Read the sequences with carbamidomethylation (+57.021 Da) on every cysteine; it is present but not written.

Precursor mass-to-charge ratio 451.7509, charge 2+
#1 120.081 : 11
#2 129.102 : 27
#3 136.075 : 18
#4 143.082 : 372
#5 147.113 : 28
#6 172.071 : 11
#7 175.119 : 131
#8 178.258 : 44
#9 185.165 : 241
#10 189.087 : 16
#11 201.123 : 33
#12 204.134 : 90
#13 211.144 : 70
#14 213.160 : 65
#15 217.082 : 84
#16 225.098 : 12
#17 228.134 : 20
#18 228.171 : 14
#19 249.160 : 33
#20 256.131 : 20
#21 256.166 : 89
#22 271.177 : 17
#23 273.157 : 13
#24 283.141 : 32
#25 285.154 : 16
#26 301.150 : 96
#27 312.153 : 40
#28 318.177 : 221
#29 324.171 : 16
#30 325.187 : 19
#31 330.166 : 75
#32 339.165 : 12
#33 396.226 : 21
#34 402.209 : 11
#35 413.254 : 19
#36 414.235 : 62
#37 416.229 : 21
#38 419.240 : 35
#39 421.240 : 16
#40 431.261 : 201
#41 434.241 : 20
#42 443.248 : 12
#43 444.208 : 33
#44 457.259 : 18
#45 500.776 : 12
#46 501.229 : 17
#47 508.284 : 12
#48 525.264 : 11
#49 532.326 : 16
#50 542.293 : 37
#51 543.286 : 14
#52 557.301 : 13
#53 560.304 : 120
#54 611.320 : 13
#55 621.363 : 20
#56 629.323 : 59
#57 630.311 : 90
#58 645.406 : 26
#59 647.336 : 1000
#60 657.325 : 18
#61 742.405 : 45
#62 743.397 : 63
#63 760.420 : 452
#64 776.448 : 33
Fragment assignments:
147.113,y1+
204.134,y2+
318.177,y3+
431.261,y4+
560.304,y5+
647.336,y6+
324.171,y6++
760.420,y7+
143.082,b1+
256.166,b2+
129.102,y1-H2O+
301.150,y3-NH3+
413.254,y4-H2O+
414.235,y4-NH3+
542.293,y5-H2O+
629.323,y6-H2O+
630.311,y6-NH3+
742.405,y7-H2O+
743.397,y7-NH3+
325.187,b3-H2O+
228.171,a2+
172.071,int. NG
189.087,int. SE-CO
201.123,int. IS
217.082,int. SE
228.134,int. LN
285.154,int. LNG
312.153,int. ISE-H2O
330.166,int. ISE
443.248,int. ISEL
444.208,int. SELN
Proposed peptide: (carb)-VISELNGK 80%; or something else 20%

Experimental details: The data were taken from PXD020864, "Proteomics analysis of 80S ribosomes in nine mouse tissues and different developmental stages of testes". Sampled organism(s): Mus musculus. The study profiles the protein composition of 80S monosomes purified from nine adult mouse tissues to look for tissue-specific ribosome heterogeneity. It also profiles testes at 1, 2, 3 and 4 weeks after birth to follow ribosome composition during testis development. Sample details: material: kidney; time: adult; extract: 80S ribosome (monosome) proteins. The peptides result from digestion with trypsin. MS/MS on Orbitrap Fusion Lumos, fragmentation by HCD.